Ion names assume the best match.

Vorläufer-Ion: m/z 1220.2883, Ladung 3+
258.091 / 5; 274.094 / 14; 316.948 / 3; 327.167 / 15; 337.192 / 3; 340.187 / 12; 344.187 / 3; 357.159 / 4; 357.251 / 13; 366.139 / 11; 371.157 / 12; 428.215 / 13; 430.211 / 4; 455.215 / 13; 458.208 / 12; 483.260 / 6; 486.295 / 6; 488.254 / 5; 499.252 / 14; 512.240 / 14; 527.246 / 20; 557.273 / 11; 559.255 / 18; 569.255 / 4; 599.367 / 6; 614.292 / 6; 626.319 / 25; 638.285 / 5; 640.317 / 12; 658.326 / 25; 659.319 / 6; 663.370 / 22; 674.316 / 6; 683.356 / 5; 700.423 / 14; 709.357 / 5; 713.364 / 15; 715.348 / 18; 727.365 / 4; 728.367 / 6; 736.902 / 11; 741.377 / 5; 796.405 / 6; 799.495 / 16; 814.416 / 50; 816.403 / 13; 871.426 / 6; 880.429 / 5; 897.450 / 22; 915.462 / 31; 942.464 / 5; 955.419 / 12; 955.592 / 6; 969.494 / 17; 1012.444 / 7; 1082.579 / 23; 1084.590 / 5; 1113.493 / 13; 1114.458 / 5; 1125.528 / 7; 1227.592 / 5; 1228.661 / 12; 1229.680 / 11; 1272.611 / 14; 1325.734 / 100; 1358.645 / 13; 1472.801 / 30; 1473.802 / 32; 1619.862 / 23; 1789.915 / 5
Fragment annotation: int PC(cam) = 258.091, int PTQ = 327.167, int PLE = 340.187, int PC(cam)V = 357.159, y3 = 357.251, int PGSE = 371.157, b4 = 428.215, int PLED = 455.215, int PTQM = 458.208, y4 = 486.295, int PLEDG = 512.240, int PGSEGV = 527.246, int PTQMV = 557.273, b5 = 559.255, y5 = 599.367, b6-H2O = 640.317, b6 = 658.326, y13²⁺ = 663.370, y6 = 700.423, b7 = 715.348, y14²⁺ = 736.902, b8-H2O = 796.405, y7 = 799.495, b8 = 814.416, b9-H2O = 897.450, b9 = 915.462, y9 = 955.592, y12 = 1228.661, y13 = 1325.734, b13 = 1358.645, y14 = 1472.801, y14 iso1 = 1473.802, y15 = 1619.862
Putative peptide: TPTQMVGVTPC(cam)VSGPLEDGLFFPGSEGVVTLELPK [firm, 99%]
PTMs: carbamidomethylation on C11 | Elemental formula: C164H260N38O52S2 | Error: +3.3 ppm | Share of listed intensity explained: 67% | Backbone bonds with an ion: 17 of 34 | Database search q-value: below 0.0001 | Measured neutral mass: 3657.843 Da

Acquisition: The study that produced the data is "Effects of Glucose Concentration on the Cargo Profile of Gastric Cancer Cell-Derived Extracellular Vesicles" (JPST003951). Sample source (organism): Mus musculus. Recorded for this sample: strain: GAN-KP gastric cancer cells; material: extracellular vesicles from conditioned medium. The proteins were cleaved with trypsin. Which instrument? Q Exactive.